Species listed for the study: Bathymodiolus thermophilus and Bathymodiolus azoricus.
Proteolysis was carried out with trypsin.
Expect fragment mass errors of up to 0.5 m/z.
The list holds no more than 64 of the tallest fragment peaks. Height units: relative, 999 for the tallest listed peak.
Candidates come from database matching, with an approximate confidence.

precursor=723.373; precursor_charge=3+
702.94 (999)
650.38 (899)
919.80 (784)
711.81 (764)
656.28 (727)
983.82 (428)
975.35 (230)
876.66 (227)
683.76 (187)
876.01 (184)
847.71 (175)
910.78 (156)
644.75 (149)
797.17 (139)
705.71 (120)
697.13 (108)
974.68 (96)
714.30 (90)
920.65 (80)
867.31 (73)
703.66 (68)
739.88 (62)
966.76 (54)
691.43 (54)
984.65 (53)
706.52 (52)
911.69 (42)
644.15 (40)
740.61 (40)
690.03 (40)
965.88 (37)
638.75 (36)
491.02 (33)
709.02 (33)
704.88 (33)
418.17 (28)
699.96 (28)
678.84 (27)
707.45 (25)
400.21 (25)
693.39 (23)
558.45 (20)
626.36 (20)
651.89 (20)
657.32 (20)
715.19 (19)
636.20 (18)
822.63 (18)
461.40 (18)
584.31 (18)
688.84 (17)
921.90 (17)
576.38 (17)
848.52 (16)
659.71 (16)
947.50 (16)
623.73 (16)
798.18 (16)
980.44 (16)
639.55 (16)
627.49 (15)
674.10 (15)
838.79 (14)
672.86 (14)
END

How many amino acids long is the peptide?
20 residues in total.

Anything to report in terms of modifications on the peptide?
No, none to report.

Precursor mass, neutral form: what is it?
Neutral mass: 2167.097 Da; formula: (m/z − 1.00728) × 3.

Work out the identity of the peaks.
y11++ at 626.36, y13++ at 739.88, y14++ at 797.17, y15++ at 847.71, y16++ at 876.01, y17++ at 919.80, y18++ at 983.82, y18+++ at 656.28, b4+ at 418.17, y18-H2O++ at 974.68, b4-H2O+ at 400.21, y12++ or y19-H2O+++ at 683.76

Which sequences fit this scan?
TTQSGTNLNSAIIQHENALR (confidence 0.99)

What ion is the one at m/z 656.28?
m/z 656.28 is assigned as y18+++, that is, the last 18 residues (QSGTNLNSAIIQHENALR), charge 3+.

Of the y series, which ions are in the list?
y11, y13, y14, y15, y16, y17 and y18.

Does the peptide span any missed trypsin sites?
There are none.